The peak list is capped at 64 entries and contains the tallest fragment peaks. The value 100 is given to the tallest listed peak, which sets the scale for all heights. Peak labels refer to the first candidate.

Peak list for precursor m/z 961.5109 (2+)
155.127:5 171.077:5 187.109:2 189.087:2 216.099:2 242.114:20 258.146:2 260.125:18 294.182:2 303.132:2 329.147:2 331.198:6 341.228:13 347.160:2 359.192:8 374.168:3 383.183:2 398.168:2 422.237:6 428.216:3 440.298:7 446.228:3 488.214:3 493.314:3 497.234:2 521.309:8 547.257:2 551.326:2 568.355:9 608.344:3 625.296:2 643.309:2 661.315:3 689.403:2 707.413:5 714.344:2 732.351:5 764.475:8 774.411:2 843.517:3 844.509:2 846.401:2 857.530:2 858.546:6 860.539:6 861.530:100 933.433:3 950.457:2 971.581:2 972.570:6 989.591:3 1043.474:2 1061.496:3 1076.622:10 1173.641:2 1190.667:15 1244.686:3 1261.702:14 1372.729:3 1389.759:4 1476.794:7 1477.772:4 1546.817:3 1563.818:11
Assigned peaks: 155.127 [y1], 171.077 [b2-H2O], 187.109 [int(VS)], 189.087 [b2], 216.099 [int(SQ)], 242.114 [b3-H2O], 258.146 [int(SAV)], 260.125 [b3], 294.182 [int(PPV)], 303.132 [int(SSQ)], 331.198 [a4], 341.228 [y3], 359.192 [b4], 374.168 [int(SSQA)], 428.216 [b5-H2O], 440.298 [y4], 446.228 [b5], 521.309 [int(PPVQV)], 551.326 [y5-NH3], 568.355 [y5], 608.344 [int(PPVQVS)], 643.309 [b7-H2O], 661.315 [b7], 714.344 [b8-H2O], 732.351 [b8], 764.475 [y7], 843.517 [y8-H2O], 844.509 [y8-NH3], 846.401 [b9], 861.530 [y8], 933.433 [b10], 971.581 [y9-H2O], 972.570 [y9-NH3], 989.591 [y9], 1043.474 [b11-H2O], 1061.496 [b11], 1076.622 [y10], 1173.641 [y11-NH3], 1190.667 [y11], 1244.686 [y12-NH3], 1261.702 [y12], 1372.729 [y13-NH3], 1389.759 [y13], 1476.794 [y14], 1546.817 [y15-NH3], 1563.818 [y15]
What it could be:
- TSAVSSQANSQPPVQVSVK(+8.01) | confident, 99%
Modified residues: a heavy SILAC label on K19
Molecular formula: C74[13C]6H136N22[15N]2O30
Error: +4.0 ppm
Bond coverage: 15 of 18
Source protein: Cyclin-dependent kinase 12 (CDK12, Q9NYV4)
Precursor neutral mass: 1921.007 Da
Residues whose order the peaks leave open: T1-S2, P13-V14, S17-V18

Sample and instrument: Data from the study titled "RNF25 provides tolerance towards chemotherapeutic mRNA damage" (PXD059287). The sample was taken from Homo sapiens. Experimental condition: strain: HAP1; material: cells; dose: 5 µM; time: 4 hours; extract: diGly (ubiquitin remnant) peptide enrichment. Proteolysis was carried out with trypsin. Mass spectrometer: Q Exactive Plus. Fragmentation method: HCD.